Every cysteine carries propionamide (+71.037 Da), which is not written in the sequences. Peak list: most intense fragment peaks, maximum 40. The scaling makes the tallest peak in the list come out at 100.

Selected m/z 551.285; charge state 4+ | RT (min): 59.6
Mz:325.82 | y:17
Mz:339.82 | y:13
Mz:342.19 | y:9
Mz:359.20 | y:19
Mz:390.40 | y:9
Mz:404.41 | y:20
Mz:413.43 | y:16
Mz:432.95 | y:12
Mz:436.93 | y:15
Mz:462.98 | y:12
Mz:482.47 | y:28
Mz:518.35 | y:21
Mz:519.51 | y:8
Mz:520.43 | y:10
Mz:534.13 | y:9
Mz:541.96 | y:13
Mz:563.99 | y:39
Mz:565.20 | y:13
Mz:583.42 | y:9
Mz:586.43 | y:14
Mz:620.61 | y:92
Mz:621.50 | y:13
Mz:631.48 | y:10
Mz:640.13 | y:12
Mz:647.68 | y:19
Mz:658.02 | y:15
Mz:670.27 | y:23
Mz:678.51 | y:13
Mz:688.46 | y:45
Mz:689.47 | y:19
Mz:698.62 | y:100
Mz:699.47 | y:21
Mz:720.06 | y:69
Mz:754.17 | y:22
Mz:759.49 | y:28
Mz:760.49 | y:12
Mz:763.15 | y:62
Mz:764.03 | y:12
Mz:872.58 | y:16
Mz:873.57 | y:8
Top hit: KHADLLEGVISDEHWDLPK
Reliability: 0.99
Mods: none | Elemental formula: C99H152N26O31 | Monoisotopic mass: 2201.1117 Da | Matched intensity: 45% | Bonds covered: 7 of 18 | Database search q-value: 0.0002
Fragment ions: 462.98: y7^2+, 520.43: y8^2+, 563.99: y9^2+, 620.61: y10^2+, 698.62: y12^2+, 763.15: y13^2+, 678.51: b6, 339.82: b6^2+, 404.41: b7^2+, 432.95: b8^2+, 482.47: b9^2+, 640.13: b12^2+

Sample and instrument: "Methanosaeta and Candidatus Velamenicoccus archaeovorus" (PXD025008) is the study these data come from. Recorded for this sample: run type: fraction series; organism: Methanosaeta and Candidatus Velamenicoccus archaeovorus (enrichment culture); material: cells; medium: methanogenic medium with limonene as carbon source; extract: 10 000 S pellet (10kS cells); fraction: gel slice 04. Enzyme: trypsin. Fragment spectra were generated by CID and measured on LTQ Orbitrap Velos. MS2 resolution: low (0.5 m/z tolerance).